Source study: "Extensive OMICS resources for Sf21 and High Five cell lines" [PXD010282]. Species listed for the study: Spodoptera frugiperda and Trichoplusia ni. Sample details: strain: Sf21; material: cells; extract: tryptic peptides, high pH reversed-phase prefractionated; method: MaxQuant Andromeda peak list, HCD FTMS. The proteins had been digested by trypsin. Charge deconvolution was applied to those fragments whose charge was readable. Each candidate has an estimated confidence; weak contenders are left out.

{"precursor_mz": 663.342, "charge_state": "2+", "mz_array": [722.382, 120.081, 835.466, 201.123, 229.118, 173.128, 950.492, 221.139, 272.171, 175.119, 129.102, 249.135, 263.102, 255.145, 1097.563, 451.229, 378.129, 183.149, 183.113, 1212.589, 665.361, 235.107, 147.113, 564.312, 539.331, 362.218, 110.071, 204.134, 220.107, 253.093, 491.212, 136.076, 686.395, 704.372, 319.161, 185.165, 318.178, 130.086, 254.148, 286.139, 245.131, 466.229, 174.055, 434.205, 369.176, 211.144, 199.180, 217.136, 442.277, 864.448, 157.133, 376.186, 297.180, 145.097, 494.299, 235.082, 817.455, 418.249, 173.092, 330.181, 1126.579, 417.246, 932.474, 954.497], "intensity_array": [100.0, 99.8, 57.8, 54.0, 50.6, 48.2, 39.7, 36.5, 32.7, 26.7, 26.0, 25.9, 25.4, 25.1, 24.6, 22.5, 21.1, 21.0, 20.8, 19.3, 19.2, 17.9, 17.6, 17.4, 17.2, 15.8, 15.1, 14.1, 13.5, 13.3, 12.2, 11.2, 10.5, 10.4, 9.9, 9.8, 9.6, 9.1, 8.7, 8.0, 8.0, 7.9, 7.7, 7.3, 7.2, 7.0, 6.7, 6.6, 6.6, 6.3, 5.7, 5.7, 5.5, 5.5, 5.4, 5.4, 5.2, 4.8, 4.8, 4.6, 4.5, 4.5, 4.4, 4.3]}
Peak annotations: none made
Call: no reliable match
Observed mass: 1324.669 Da